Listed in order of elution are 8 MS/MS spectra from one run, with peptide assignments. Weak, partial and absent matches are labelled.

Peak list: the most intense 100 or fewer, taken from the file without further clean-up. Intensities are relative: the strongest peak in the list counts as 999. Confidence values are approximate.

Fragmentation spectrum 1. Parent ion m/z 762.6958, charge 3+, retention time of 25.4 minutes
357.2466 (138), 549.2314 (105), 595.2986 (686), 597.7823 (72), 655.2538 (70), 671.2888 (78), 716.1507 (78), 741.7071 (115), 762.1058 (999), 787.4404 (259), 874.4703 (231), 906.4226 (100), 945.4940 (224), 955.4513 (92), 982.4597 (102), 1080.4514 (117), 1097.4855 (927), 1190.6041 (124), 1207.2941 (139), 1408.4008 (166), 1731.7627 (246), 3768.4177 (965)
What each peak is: 357.25 y3+, 787.44 y8+, 874.47 y9+, 945.49 y10+, 595.30 y12++, 982.46 b9+, 1097.49 b10+, 597.78 b11++, 671.29 b12++, 1080.45 b10-NH3+
Peptide: SEILHSSNNDPM(ox)ASGSASQPLK
Probability: 0.90
PTMs: oxidation on M12; Elemental formula: C93H152N28O37S; Theoretical neutral mass: 2285.0594 Da; Explained intensity: 47%; Cleavages seen: 7 of 21; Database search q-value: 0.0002

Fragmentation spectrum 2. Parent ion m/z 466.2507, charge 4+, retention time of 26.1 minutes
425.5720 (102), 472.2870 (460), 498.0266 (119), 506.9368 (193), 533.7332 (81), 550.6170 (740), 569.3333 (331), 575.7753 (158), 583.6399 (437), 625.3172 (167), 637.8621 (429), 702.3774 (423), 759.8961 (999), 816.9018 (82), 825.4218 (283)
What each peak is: 472.29 y4+, 569.33 y10++, 637.86 y11++, 425.57 y11+++, 702.38 y12++, 759.90 y13++, 506.94 y13+++, 825.42 y14++, 550.62 y14+++, 583.64 y15+++, 816.90 y14-NH3++
Peptide: IVMDEHQRPNGIPVTR
Probability: 0.90
PTMs: none; Elemental formula: C79H132N26O24S; Theoretical neutral mass: 1860.9629 Da; Explained intensity: 90%; Cleavages seen: 7 of 15; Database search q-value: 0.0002

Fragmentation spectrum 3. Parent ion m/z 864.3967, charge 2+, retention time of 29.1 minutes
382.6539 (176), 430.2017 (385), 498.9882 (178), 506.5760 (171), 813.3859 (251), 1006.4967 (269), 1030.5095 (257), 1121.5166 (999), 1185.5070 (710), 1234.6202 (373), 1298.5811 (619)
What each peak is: 813.39 y6+, 1185.51 y9+, 1298.58 y10+, 430.20 b4+, 1121.52 y9-CH4SO+
Peptide: SVDQLDEQM(ox)QEVYK
Probability: 0.60

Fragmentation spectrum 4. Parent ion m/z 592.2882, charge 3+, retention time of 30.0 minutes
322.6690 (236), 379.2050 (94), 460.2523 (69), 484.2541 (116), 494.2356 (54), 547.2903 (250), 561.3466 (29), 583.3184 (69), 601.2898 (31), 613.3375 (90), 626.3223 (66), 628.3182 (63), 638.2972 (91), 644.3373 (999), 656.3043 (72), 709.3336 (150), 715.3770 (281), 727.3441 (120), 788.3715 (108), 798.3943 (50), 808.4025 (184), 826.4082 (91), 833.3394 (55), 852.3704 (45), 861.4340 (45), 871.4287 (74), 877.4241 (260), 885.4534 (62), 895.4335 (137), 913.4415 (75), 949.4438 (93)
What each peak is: 460.25 y4+, 547.29 y5+, 644.34 y6+, 322.67 y6++, 715.38 y7+, 949.44 y9+, 656.30 b5+, 727.34 b6+, 826.41 b7+, 913.44 b8+, 626.32 y6-H2O+, 638.30 b5-H2O+, 709.33 b6-H2O+, 808.40 b7-H2O+, 895.43 b8-H2O+, 885.45 a8+
Peptide: ELFEHAVSM(ox)APSDAVR
Probability: 0.99
PTMs: oxidation on M9; Elemental formula: C76H119N21O26S; Theoretical neutral mass: 1773.8356 Da; Explained intensity: 72%; Cleavages seen: 8 of 15; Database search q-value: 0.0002

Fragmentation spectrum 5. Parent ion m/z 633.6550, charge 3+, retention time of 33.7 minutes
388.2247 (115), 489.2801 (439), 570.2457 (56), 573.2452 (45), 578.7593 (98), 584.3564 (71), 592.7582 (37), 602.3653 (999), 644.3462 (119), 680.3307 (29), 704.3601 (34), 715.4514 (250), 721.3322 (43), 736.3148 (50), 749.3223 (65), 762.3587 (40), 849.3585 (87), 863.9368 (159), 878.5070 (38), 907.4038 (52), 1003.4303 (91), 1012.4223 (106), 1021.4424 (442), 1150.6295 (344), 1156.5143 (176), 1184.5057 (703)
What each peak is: 489.28 y4+, 602.37 y5+, 715.45 y6+, 878.51 y7+, 1150.63 y10+, 644.35 y11++, 863.94 y14++, 749.32 b6+, 907.40 b8+, 1021.44 b9+, 1184.51 b10+, 592.76 b10++, 584.36 y5-H2O+, 1003.43 b9-H2O+, 721.33 a6+, 1156.51 a10+
Peptide: ATFEYHGTNYILTVNR
Probability: 0.99
PTMs: none; Elemental formula: C86H127N23O26; Theoretical neutral mass: 1897.9323 Da; Explained intensity: 86%; Cleavages seen: 8 of 15; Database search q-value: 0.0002

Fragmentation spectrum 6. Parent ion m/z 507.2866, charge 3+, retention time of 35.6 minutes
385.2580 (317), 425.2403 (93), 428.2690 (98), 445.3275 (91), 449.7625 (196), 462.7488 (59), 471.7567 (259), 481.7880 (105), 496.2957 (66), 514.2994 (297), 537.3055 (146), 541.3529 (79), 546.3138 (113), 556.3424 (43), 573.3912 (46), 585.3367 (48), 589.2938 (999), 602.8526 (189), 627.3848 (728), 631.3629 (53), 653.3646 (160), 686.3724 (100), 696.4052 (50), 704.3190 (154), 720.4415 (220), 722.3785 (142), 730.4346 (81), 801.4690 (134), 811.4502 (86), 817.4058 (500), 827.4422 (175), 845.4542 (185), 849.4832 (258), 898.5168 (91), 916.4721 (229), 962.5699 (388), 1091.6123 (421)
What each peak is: 720.44 y6+, 849.48 y7+, 962.57 y8+, 481.79 y8++, 1091.61 y9+, 546.31 y9++, 602.85 y10++, 556.34 y5-NH3+, 537.31 y9-H2O++
Peptide: DTVIELEFQGIKK
Probability: 0.90
PTMs: none; Elemental formula: C69H114N16O22; Theoretical neutral mass: 1518.8294 Da; Explained intensity: 25%; Cleavages seen: 5 of 12; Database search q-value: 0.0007

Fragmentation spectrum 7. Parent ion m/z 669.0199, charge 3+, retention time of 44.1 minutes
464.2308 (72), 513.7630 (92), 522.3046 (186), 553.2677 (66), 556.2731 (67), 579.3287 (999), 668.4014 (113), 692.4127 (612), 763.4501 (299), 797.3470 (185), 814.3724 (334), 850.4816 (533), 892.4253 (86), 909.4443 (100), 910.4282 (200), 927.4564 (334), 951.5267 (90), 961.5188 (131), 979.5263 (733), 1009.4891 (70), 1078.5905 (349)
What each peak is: 522.30 y4+, 579.33 y5+, 692.41 y6+, 763.45 y7+, 850.48 y8+, 979.53 y9+, 1078.59 y10+, 814.37 b8+, 927.46 b9+, 961.52 y9-H2O+, 797.35 b8-NH3+, 909.44 b9-H2O+, 910.43 b9-NH3+
Peptide: NTGVQANELVESALGYIAR
Probability: 0.90
PTMs: none; Elemental formula: C86H141N25O30; Theoretical neutral mass: 2004.0276 Da; Explained intensity: 88%; Cleavages seen: 8 of 18; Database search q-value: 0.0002

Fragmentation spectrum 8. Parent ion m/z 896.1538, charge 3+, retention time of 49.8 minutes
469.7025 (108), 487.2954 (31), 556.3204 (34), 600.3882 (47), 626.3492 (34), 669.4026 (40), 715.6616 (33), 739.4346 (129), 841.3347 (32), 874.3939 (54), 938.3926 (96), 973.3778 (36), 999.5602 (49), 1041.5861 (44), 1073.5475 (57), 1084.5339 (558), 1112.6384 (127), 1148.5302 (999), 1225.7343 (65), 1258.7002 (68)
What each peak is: 841.33 y7+, 938.39 y8+, 469.70 y8++, 1148.53 y10+, 626.35 b7+, 739.43 b8+, 999.56 b10+, 1112.64 b11+, 1225.73 b12+, 874.39 y8-CH4SO+, 1084.53 y10-CH4SO+, 487.30 int IPYL
Peptide: AILGDVGIPYLLLSIPLPSSDM(ox)TER
Probability: 0.90
PTMs: oxidation on M22; Elemental formula: C121H200N28O38S; Theoretical neutral mass: 2685.4299 Da; Explained intensity: 86%; Cleavages seen: 8 of 24; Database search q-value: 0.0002

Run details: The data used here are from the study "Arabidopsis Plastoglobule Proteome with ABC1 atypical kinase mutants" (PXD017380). The sample is from Arabidopsis thaliana. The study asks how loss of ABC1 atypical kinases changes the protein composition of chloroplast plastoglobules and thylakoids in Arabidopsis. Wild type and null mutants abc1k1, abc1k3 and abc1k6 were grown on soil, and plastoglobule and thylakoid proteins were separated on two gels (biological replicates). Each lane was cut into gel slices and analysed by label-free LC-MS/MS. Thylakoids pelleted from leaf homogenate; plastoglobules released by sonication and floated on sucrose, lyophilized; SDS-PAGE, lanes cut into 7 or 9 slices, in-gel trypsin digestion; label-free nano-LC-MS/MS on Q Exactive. Sample conditions: strain: Col-0; time: 2.5 weeks growth; medium: soil, 16 hour photoperiod. Proteolysis was carried out with trypsin. The peptides were measured on Q Exactive.